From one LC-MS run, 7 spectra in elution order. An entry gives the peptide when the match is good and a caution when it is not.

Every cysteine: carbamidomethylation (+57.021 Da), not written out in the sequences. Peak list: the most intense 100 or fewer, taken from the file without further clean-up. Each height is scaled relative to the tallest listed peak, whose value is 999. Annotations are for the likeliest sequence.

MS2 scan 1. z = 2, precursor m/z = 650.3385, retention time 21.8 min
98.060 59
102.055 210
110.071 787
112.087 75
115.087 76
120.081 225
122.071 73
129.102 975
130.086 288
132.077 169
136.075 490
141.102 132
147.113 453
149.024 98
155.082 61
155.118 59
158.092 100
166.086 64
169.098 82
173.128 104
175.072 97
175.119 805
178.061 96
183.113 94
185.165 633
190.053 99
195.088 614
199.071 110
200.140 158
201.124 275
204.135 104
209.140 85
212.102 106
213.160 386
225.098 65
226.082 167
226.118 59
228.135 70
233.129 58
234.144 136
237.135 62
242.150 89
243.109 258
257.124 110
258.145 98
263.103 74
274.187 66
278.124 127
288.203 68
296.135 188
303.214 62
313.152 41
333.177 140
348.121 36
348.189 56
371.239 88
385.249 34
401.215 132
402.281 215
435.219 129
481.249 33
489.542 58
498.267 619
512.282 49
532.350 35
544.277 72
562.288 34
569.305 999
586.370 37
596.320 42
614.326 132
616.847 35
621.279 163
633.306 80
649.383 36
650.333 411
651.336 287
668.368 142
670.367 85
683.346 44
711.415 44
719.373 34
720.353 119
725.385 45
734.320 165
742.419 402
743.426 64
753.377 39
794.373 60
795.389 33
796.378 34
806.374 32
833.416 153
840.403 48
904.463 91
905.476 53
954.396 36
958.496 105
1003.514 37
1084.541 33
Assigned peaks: 102.055: immonium E | 110.071: immonium H | 129.102: y1-H2O | 130.086: y1-NH3 | 147.113: y1 | 195.088: b2 | 204.135: y2 | 278.124: b3-H2O | 296.135: b3 | 348.189: y4 | 435.219: y5 | 621.279: y7 | 720.353: y8
Plausible peptides:
  GHTVALVGESGSGK picked at isotope +1: 99%

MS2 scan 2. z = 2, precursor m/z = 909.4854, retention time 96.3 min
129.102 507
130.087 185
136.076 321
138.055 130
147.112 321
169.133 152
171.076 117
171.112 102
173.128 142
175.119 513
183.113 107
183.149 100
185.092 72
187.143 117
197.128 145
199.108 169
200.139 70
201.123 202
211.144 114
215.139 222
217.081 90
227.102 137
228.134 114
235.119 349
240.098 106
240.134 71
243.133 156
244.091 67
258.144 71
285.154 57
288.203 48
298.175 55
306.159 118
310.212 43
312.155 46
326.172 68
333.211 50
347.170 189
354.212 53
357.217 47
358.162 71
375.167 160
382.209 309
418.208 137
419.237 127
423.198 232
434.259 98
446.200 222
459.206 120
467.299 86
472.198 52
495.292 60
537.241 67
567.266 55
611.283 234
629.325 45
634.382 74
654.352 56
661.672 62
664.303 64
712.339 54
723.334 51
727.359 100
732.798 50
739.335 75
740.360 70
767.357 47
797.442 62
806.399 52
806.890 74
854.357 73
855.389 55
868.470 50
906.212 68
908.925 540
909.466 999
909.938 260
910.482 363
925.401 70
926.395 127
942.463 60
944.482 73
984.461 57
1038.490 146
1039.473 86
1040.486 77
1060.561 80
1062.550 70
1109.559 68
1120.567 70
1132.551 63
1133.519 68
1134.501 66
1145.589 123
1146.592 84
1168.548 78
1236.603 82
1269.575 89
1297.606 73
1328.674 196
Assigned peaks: 129.102: y1-H2O | 130.087: y1-NH3 | 136.076: immonium Y | 147.112: y1 | 183.149: a2 | 211.144: b2 | 333.211: y3 | 354.212: a4 | 382.209: b4 | 434.259: y4 | 467.299: a5 | 495.292: b5 | 634.382: y6 | 797.442: y7 | 868.470: y8 | 1062.550: y10 | 1145.589: y11-CH4SO | 1146.592: y11-CH4SO iso1
Plausible peptides:
  LPNGLIM(+15.99)GHAYSITSVK picked at isotope +1: 99%

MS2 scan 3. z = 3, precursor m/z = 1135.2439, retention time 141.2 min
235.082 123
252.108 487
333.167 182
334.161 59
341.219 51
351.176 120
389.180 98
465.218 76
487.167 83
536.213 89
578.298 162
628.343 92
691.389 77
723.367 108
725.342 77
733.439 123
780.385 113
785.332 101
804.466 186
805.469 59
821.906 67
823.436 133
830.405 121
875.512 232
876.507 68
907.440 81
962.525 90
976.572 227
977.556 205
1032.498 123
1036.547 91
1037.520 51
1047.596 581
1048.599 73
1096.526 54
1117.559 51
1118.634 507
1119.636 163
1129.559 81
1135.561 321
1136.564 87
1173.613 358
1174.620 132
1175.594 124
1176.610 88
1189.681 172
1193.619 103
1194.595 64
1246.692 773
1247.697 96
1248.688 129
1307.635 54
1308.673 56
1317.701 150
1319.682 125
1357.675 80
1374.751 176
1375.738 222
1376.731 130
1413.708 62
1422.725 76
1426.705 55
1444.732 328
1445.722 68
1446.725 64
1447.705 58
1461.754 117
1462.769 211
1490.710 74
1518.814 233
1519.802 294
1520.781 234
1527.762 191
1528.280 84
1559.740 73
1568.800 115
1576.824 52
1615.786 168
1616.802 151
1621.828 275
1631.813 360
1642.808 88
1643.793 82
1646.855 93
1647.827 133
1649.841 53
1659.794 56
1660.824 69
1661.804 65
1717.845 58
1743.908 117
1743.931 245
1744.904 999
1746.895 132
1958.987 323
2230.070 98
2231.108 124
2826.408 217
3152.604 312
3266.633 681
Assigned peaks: 235.082: b2-NH3 | 252.108: b2 | 333.167: b3-H2O | 341.219: NLL internal | 351.176: b3 | 465.218: b4 | 578.298: b5 | 691.389: b6 | 733.439: y6 | 780.385: b14++ | 804.466: y7 | 805.469: y7 iso1 | 821.906: b15-H2O++ | 875.512: y8 | 976.572: y9 | 1047.596: y10 | 1048.599: y10 iso1 | 1118.634: y11 | 1119.636: y11 iso1 | 1129.559: p-NH3+++ | 1173.613: b10 | 1174.620: b10 iso1 | 1189.681: y12 | 1246.692: y13 | 1247.697: y13 iso1 | 1317.701: y14 | 1374.751: y15 | 1413.708: y30++ | 1426.705: b13-H2O | 1444.732: b13 | 1461.754: y16 | 1518.814: y17 | 1559.740: b14 | 1576.824: y33++ | 1642.808: b15-H2O | 1646.855: y19 | 1660.824: b15 | 1743.908: y20 | 2231.108: y25 | 2826.408: y30 | 3152.604: y33 | 3266.633: y34
Plausible peptides:
  HNVNLLNRPDGVDN(+0.98)TPGAGSGAGAAATAAAQLFVR: 65%
  HNVNLLNRPDGVDNTPGAGSGAGAAATAAAQLFVR picked at isotope +1: 10%
  anything else: 25%
Deamidation and a 13C precursor both add about 1 Da.

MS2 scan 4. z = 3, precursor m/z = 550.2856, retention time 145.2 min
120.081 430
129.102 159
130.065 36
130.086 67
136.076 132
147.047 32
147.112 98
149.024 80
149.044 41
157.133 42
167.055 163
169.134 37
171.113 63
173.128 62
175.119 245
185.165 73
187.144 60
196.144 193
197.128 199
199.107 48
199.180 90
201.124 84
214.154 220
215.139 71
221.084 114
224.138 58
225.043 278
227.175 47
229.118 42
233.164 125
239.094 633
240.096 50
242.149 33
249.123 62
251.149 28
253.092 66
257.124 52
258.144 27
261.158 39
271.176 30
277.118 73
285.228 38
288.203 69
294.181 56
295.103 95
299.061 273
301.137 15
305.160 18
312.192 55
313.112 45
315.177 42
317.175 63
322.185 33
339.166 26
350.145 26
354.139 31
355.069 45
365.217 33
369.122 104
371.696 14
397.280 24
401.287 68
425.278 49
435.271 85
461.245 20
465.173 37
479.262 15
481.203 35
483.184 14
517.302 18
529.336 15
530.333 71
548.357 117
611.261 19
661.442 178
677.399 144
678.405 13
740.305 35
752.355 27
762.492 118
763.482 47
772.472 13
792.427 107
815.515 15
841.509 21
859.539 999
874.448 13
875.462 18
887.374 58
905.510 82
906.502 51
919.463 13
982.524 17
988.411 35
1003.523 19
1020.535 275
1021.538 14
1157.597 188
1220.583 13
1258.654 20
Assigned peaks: 120.081: immonium F | 175.119: y1 | 233.164: a2 | 261.158: b2 | 271.176: y2-NH3 | 288.203: y2 | 354.139: THD internal | 401.287: y3 | 481.203: HDLD internal | 483.184: ETHD internal | 530.333: y4 | 677.399: y5 | 678.405: y5 iso1 | 792.427: y6 | 905.510: y7 | 1020.535: y8 | 1021.538: y8 iso1 | 1157.597: y9 | 1258.654: y10
Plausible peptides:
  LFETHDLDFEILR picked at isotope +1: 99%

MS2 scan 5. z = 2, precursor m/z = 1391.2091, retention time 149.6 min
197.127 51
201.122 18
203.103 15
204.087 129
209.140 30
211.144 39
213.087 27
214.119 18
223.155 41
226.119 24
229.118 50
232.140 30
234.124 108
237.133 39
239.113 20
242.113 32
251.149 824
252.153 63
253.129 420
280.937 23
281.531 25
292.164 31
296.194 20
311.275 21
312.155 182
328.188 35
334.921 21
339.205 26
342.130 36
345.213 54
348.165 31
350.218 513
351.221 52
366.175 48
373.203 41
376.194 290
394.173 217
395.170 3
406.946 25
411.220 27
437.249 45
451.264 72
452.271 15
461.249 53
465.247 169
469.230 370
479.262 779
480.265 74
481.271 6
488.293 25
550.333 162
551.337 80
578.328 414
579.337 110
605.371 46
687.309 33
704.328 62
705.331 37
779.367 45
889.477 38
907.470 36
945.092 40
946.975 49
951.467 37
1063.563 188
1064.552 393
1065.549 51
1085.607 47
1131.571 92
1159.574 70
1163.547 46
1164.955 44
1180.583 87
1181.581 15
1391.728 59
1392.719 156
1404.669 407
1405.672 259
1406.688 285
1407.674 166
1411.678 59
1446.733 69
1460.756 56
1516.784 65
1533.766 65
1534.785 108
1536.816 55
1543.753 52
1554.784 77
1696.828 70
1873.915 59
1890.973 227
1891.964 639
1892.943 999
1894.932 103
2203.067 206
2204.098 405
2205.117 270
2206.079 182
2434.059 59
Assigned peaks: none
Plausible peptides: no peptide assigned

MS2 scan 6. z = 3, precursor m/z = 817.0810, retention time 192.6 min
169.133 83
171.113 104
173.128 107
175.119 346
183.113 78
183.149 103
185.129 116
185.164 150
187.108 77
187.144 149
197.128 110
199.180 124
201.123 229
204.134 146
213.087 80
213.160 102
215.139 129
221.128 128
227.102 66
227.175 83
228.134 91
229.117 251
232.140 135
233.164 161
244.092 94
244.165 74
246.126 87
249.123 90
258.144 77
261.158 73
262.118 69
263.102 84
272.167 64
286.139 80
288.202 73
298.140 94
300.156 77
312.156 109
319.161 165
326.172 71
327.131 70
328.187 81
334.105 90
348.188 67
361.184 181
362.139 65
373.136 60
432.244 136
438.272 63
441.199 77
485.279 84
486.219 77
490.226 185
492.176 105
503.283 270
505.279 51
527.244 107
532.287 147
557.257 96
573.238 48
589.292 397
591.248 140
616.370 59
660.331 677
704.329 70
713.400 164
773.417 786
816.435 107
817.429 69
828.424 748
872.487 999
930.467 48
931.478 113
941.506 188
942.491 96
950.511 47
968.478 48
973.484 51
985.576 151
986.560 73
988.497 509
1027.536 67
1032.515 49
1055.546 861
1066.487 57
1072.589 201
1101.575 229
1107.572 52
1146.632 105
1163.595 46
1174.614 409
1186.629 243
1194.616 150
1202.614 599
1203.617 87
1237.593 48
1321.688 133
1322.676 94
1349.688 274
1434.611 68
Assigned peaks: 175.119: y1 | 185.164: a2 | 213.160: b2 | 328.187: b3 | 828.424: b15++ | 950.511: y8 | 1055.546: b20-H2O++
Plausible peptides:
  LVN(+0.98)STNLSESKTSHRVSSAQFR: 35%
  anything else: 65%

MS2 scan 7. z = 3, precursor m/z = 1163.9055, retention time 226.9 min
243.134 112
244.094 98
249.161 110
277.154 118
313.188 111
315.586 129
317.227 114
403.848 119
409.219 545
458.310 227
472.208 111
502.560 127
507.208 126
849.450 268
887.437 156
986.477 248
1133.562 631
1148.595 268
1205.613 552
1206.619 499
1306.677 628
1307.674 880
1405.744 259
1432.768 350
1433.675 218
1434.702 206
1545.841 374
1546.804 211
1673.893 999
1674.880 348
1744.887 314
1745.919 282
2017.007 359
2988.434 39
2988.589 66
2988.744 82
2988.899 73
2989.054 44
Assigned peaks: 244.094: GGE internal | 249.161: a2 | 277.154: b2 | 458.310: y4 | 472.208: DDIQ internal | 507.208: b4 | 849.450: y7 | 1148.595: y10 | 1205.613: y11 | 1206.619: y11 iso1 | 1306.677: y12 | 1307.674: y12 iso1 | 1405.744: y13
Plausible peptides:
  LYDDIQDEGFHYLVFDLVTGGELFEDIVAR picked at isotope +1: 90%

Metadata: The sample originates from Schistosoma mansoni. Experimental condition: material: male posterior third (back end); time: adult, 45 days after mouse infection; sex: male. The digesting enzyme was trypsin.